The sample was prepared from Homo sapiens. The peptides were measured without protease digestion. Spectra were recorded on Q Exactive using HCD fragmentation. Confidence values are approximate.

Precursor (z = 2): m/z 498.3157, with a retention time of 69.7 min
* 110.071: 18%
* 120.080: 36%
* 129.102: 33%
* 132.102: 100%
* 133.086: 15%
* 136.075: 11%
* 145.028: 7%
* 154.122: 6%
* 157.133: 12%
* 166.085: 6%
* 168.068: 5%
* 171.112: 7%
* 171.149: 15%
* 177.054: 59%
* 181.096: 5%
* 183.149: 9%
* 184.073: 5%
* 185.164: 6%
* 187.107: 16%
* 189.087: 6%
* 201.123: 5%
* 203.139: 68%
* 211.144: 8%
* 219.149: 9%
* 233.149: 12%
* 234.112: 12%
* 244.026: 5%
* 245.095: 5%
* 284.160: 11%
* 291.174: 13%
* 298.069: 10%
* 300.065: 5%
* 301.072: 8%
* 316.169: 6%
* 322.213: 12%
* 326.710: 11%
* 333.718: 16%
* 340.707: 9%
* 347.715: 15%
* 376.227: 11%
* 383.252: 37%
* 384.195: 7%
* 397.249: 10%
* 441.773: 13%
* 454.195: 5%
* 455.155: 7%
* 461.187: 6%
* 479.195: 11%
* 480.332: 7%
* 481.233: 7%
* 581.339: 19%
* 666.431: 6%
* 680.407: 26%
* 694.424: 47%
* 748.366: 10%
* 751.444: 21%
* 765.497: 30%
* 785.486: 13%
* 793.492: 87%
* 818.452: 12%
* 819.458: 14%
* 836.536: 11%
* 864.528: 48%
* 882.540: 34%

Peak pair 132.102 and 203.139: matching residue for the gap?
The step is 71.037; alanine (A) has residue mass 71.037 and matches it.

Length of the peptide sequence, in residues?
The peptide is 9 residues long.

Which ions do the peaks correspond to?
132.102	y1 +L
203.139	y2 +A
785.486	y7
882.540	y8 +P
441.773	y8++
211.144	b2 +LP
581.339	b5 +VRD
291.174	b5++
694.424	b6 +L
347.715	b6++
793.492	b7 +V
397.249	b7++
864.528	b8 +A
183.149	a2
666.431	a6
765.497	a7
836.536	a8
171.112	internal VA
680.407	internal PVRDLV

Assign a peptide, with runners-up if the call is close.
LPVRDLVAL
Assignment confidence: 99%